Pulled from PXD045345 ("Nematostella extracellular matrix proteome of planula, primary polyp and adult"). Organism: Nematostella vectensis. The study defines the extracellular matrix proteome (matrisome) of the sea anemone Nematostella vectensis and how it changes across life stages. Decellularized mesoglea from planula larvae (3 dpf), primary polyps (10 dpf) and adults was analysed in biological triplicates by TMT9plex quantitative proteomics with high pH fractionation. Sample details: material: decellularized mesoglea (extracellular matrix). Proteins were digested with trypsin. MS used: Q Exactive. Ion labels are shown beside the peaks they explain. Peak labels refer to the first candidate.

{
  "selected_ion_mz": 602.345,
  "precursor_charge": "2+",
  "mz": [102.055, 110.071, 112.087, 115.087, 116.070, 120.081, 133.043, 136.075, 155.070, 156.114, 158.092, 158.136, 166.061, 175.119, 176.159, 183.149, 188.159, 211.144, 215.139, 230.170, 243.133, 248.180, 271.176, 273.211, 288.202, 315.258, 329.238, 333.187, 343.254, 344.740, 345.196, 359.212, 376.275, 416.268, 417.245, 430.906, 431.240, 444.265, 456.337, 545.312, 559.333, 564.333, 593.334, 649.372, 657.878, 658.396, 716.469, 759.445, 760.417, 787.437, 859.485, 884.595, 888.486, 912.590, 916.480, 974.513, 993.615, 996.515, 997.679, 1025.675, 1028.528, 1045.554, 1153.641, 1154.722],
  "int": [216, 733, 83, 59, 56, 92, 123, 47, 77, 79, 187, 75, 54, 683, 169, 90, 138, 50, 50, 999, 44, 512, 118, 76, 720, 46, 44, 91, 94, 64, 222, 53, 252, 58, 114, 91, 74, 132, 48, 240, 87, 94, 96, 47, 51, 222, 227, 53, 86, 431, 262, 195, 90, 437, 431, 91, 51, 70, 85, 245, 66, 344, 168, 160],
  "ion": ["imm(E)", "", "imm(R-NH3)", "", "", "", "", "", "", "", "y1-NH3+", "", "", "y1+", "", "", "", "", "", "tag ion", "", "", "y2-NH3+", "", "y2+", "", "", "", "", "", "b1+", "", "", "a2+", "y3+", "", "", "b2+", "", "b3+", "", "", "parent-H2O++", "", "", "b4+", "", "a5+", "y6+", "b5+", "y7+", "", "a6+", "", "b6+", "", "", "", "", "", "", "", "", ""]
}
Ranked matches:
1. (+229.16)-DVTIEELR	99%
Calculated mass: 1202.6710 Da
Bonds covered: 7 of 7
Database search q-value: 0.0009
Protein match: EF-hand domain-containing protein (NEMVEDRAFT_v1g222716, A7T5T7)
Organism: Nematostella vectensis
Neutral mass: 1202.675 Da
Order not shown by the fragments: none